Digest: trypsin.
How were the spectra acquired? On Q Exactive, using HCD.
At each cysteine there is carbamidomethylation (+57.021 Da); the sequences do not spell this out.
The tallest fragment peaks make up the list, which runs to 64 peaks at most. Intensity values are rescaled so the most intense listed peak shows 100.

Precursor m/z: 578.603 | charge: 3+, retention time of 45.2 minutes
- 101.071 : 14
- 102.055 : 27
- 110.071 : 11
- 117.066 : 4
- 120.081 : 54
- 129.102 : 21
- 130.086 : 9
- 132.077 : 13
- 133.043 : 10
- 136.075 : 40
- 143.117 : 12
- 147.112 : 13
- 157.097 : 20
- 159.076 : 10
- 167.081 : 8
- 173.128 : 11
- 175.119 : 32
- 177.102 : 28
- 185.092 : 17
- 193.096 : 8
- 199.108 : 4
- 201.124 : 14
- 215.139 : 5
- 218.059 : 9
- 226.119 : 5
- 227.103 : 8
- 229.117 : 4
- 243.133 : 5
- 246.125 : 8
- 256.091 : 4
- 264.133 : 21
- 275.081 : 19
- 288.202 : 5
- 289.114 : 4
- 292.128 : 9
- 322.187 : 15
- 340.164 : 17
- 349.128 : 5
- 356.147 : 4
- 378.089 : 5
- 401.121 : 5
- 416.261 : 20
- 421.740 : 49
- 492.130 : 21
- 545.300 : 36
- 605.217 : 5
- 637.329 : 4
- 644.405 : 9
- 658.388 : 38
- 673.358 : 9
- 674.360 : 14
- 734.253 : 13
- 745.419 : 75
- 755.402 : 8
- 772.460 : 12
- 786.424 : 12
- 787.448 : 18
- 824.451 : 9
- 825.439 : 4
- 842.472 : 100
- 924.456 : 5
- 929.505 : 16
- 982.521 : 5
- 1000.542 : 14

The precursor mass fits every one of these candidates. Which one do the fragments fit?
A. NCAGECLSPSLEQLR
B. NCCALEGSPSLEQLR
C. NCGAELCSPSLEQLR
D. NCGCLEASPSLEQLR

D, which is NCGCLEASPSLEQLR. Count the b and y ions that match: 10 for A, 10 for B, 10 for C and 14 for D.

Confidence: confident
Ion assignments:
- 842.472: y7
- 745.419: y6
- 421.740: y7^2
- 658.388: y5
- 545.300: y4
- 175.119: y1
- 102.055: Imm-E
- 492.130: b4
- 416.261: y3
- 157.097: internal-SP-28
- 275.081: b2
- 185.092: internal-SP
- 929.505: y8
- 1000.542: y9
- 201.124: internal-SL
- 101.071: Imm-Q
- 734.253: b6
- 173.128: internal-SL-28
- 133.043: Imm-C(cam)
- 159.076: internal-AS
- 218.059: internal-CG
- 167.081: internal-SP-18
- 215.139: internal-LE-28
- 243.133: internal-LE
- 288.202: y2
- 378.089: internal-CGC
- 605.217: b5
- 825.439: y7-17